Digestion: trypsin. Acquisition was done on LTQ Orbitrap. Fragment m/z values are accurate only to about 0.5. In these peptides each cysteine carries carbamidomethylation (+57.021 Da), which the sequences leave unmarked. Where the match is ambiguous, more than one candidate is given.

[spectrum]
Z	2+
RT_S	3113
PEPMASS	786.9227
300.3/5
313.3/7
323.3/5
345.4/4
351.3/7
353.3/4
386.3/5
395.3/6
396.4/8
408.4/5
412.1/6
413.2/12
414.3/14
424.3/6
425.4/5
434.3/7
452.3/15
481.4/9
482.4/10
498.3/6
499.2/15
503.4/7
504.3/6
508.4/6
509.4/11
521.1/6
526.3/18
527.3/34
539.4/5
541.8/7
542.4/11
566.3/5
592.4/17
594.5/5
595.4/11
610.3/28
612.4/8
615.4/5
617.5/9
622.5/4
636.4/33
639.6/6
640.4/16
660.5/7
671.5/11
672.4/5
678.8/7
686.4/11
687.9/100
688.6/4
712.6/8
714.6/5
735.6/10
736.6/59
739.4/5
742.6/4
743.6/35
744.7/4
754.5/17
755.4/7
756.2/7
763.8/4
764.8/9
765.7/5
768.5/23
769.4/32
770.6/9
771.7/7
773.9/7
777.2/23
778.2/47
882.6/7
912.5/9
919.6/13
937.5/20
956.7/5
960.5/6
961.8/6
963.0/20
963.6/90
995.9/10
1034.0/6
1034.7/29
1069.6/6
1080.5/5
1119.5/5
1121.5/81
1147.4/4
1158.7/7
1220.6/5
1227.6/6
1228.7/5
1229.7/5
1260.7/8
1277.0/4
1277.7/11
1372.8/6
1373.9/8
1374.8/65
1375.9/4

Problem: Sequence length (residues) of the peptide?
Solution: It has 15 residues.

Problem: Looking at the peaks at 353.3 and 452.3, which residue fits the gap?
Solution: Observed difference: 99.0. Matching residue: valine (V). Residue mass: 99.1.

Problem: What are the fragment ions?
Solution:
  313.3 y2
  353.3 b4
  408.4 y3-H2O
  424.3 a5
  434.3 b5-H2O
  452.3 b5
  482.4 y8++
  592.4 b7-H2O
  610.3 b7
  636.4 y5
  687.9 y13++
  736.6 y14++
  778.2 prec-H2O++
  919.6 b10-H2O
  937.5 b10
  963.6 y8
  1034.7 y9 or b11
  1121.5 y10
  1220.6 y11
  1277.7 y12
  1374.8 y13
  1375.9 y13 isotope

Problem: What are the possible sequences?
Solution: TPPGVSAPTEPLLCK(+6)
Reliability: 99%

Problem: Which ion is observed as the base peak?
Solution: For m/z 687.9, the assignment is y13++: the last 13 residues (PGVSAPTEPLLCK), charge 2+.

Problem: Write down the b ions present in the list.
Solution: b4, b5, b7 and b10.

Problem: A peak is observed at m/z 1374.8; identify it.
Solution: m/z 1374.8 is due to y13, that is, the last 13 residues (PGVSAPTEPLLCK), charge 1+.

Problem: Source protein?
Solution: RNA-binding motif, single-stranded-interacting protein 1 (Rbms1, Q91W59), residues 208 to 222.